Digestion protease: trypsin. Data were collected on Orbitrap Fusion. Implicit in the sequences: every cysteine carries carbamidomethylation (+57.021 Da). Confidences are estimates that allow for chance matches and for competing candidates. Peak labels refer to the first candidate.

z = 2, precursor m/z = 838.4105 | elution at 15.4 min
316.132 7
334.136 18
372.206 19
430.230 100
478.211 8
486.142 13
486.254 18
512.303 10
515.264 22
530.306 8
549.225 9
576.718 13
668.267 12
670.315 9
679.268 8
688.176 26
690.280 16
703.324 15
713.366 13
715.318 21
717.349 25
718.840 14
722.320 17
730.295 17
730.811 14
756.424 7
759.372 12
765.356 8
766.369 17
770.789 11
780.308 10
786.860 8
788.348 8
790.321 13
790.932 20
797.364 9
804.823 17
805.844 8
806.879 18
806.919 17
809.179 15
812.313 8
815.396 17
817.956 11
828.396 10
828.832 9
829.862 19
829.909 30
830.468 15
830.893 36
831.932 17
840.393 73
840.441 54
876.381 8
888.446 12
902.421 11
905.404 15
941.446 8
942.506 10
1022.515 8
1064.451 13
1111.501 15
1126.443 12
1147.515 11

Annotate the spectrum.
  430.23 y4
  756.42 y7
  717.35 y13^2
  486.25 b4
  1147.52 b10
  765.36 b14^2
  829.91 parent-NH3^2

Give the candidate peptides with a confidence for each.
1) IEKDTM(ox)GEVQVPADK	0.99

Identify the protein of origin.
Fumarate hydratase class II (fumC, A0ABY0LU02, Flavobacterium anhuiense), residues 5 to 19.

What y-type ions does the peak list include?
y4, y7 and y13.

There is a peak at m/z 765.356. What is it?
The signal at m/z 765.356 is annotated b14^2: the first 14 residues (IEKDTMGEVQVPAD), charge 2+.